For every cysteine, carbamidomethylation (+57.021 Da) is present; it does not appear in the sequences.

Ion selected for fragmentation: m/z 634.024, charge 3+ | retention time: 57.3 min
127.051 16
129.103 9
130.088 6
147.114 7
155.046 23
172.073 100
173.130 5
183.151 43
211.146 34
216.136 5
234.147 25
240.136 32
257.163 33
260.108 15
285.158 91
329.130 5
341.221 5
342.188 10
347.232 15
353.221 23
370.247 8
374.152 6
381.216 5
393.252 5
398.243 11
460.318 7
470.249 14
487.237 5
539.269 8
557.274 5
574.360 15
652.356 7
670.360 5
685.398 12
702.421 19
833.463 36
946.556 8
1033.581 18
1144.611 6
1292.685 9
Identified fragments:
m/z 129.103: y1-H2O
m/z 130.088: y1-NH3
m/z 147.114: y1
m/z 155.046: b2-NH3
m/z 172.073: b2
m/z 183.151: int LP-CO
m/z 211.146: int LP
m/z 216.136: y2-H2O
m/z 234.147: y2
m/z 257.163: a3
m/z 260.108: int MQ
m/z 285.158: b3
m/z 341.221: int NIL
m/z 342.188: int PIM
m/z 347.232: y3
m/z 370.247: a4
m/z 374.152: int MQN
m/z 381.216: b4-NH3
m/z 398.243: b4
m/z 460.318: y4
m/z 470.249: int PIMQ
m/z 487.237: int IMQN
m/z 574.360: y5
m/z 685.398: y6-NH3
m/z 702.421: y6
m/z 833.463: y7
m/z 946.556: y8
m/z 1033.581: y9
m/z 1144.611: y10-NH3
m/z 1292.685: y11
Best hit: GNILPIMQSIMQNLLSK [almost certain]
Chemical formula: C83H146N22O24S2
Calculated monoisotopic mass: 1899.0322 Da
Explained intensity: 84%
Bonds covered: 13 of 16
From protein: Peroxisomal biogenesis factor 19 (PEX19, P40855)
Location: 169-185
Organism: Homo sapiens
Observed mass: 1899.050 Da
Residues the ladder does not order: G1-N2, P5-I6, M7-Q8

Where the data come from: The origin of the sample is Homo sapiens. Fragmentation was carried out by HCD.